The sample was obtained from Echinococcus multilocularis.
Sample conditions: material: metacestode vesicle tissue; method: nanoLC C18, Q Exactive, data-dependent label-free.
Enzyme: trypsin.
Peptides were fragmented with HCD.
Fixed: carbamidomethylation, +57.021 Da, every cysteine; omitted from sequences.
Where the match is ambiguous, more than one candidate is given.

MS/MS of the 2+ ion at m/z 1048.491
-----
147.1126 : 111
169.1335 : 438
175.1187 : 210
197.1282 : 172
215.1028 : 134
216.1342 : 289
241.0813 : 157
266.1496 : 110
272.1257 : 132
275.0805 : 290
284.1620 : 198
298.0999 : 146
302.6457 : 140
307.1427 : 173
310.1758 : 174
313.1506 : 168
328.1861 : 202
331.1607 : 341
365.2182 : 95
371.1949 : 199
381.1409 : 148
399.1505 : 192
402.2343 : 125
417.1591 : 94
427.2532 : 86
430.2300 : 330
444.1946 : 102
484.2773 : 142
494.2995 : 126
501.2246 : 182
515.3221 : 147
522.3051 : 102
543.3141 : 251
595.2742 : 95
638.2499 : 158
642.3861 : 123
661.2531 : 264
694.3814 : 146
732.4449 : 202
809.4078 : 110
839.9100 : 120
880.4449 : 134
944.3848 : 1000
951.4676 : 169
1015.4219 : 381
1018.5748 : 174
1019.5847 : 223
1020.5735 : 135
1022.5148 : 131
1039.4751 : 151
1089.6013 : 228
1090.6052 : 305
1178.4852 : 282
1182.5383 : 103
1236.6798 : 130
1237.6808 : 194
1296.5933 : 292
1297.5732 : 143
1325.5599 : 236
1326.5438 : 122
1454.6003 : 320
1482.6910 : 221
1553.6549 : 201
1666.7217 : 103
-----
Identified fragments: {"147.1126": "y(1) +K", "307.1427": "y(2) +C", "444.1946": "y(3) +H", "501.2246": "y(4) +G", "661.2531": "y(5) +C", "944.3848": "y(7) +PW", "1015.4219": "y(8) +A", "1178.4852": "y(9) +Y", "1325.5599": "y(10) +F", "1454.6003": "y(11) +E", "1553.6549": "y(12) +V", "216.1342": "b(2) +SK", "331.1607": "b(3) +D", "430.2300": "b(4) +V", "543.3141": "b(5) +L", "642.3861": "b(6) +V", "313.1506": "b(3)-H2O", "402.2343": "a(4)", "515.3221": "a(5)", "1039.4751": "parent-H2O²⁺", "215.1028": "internal DV", "328.1861": "internal DVL", "427.2532": "internal DVLV", "638.2499": "internal PWCGH"}
Top candidate: SKDVLVEFYAPWCGHCK (confidence 0.99)
Mods: only the fixed ones | Elemental formula: C95H138N24O26S2 | Theoretical neutral mass: 2094.9656 Da | Backbone bonds with an ion: 14 of 16 | Protein: Protein disulfide-isomerase (EmuJ_001022300, A0A068YGS7) | Residues: 608-624 | Taxon: Echinococcus multilocularis | Measured neutral mass: 2094.967 Da | Order taken from the database: S1-K2, P11-W12
Likely co-fragmented peptide: EEGTPVSVNCAAADAEALYK [z=2] - y(2) 310.1758, b(4) 417.1591, y(4) 494.2995, y(7) 809.4078, y(8) 880.4449, y(10) 1022.5148, y(11) 1182.5383, y(12) 1296.5933, y(14) 1482.6910